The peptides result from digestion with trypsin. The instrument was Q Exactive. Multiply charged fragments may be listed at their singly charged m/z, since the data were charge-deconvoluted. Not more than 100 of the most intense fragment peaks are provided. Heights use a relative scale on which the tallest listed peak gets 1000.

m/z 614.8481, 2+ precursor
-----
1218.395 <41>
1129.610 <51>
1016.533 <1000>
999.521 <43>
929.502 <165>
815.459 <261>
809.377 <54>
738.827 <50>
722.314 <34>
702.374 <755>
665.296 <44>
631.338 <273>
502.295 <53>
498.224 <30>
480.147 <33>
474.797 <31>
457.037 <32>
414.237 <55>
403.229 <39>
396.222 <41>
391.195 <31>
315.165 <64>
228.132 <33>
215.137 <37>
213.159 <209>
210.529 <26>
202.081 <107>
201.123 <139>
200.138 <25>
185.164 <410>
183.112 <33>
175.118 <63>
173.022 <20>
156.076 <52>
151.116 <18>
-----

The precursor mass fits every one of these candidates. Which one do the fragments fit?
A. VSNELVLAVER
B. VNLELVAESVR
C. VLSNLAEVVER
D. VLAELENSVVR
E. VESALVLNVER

Choice C, VLSNLAEVVER.

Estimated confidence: 99%
Peak labels:
y1 175.118
internal LS-H2O 183.112
a2 185.164
internal NL-CO 200.138
internal LS 201.123
internal SN 202.081
b2 213.159
internal NL 228.132
internal LSN 315.165
b4-H2O 396.222
y3 403.229
b4 414.237
y4 502.295
y5 631.338
y6 702.374
y7 815.459
y8 929.502
y9 1016.533
y10 1129.610